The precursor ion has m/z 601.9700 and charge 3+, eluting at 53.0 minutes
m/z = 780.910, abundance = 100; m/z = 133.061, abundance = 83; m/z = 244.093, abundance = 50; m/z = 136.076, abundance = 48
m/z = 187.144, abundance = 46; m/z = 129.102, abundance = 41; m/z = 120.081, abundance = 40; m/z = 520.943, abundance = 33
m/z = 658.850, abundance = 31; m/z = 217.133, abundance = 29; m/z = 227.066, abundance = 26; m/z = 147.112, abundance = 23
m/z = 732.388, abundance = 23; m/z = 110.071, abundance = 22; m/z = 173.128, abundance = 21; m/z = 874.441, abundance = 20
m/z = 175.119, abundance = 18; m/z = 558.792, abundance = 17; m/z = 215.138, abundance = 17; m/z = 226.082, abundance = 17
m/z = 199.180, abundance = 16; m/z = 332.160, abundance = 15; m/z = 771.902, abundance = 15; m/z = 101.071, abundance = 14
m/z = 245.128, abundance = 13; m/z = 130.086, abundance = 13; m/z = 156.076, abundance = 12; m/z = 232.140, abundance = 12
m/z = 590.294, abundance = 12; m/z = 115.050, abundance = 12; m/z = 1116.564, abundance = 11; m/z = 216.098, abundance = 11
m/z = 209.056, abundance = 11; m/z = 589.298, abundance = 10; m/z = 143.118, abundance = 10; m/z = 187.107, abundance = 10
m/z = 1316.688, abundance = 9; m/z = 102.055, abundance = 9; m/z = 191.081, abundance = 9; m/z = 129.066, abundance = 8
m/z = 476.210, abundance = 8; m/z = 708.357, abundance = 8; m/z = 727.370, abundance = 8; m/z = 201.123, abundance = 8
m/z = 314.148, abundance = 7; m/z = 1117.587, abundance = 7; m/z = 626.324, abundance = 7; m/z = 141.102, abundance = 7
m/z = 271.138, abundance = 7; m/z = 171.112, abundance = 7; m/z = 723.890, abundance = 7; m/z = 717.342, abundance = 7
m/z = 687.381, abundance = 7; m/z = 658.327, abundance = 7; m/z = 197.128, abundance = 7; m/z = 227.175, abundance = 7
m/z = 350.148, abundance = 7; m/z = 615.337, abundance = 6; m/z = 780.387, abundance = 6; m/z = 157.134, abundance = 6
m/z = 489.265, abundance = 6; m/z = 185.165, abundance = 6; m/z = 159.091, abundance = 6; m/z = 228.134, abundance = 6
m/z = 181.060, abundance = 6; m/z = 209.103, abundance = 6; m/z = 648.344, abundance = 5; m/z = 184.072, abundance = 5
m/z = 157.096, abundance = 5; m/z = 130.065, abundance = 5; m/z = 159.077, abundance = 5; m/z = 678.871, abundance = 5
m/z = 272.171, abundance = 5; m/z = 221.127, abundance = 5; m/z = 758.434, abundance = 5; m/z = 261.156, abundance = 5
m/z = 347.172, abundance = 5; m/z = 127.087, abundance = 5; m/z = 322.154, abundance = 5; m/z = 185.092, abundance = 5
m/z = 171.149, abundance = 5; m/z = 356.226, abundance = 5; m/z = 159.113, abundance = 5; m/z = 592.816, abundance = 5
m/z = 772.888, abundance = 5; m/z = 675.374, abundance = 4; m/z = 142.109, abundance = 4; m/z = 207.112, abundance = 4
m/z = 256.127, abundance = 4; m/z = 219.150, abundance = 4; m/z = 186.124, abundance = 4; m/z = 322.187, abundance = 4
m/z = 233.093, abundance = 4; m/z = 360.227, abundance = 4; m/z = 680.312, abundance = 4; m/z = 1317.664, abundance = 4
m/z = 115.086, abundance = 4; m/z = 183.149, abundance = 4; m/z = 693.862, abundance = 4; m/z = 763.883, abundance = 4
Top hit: DQPFSIK(+114.04)FTHENVK, 0.99
Mods: a diglycine remnant of ubiquitin on K7
Formula: C81H122N22O25
Calculated monoisotopic mass: 1802.8951 Da
Share of listed intensity explained: 46%
Cleavages seen: 11 of 13
Observed mass: 1802.888 Da
Order not fixed by the main ion series: D1-Q2, N12-V13
Identified fragments: 147.112: y1; 360.227: y3; 489.265: y4; 626.324: y5; 727.370: y6; 874.441: y7; 558.792: y8^2; 615.337: y9^2; 1316.688: y10; 658.850: y10^2; 732.388: y11^2; 780.910: y12^2; 520.943: y12^3; 244.093: b2; 658.327: b10^2; 129.102: y1-H2O; 130.086: y1-NH3; 771.902: y12-H2O^2; 226.082: b2-H2O; 227.066: b2-NH3; 216.098: a2; 314.148: internal PFS-H2O; 332.160: internal PFS; 687.381: internal PFSIK(+114.04); 101.071: immonium Q; 102.055: immonium E; 110.071: immonium H; 120.081: immonium F

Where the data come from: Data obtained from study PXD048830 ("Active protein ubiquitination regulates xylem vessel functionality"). Sampled organism(s): Arabidopsis thaliana. Digestion enzyme: trypsin. Acquisition details: instrument Q Exactive Plus, fragmentation HCD.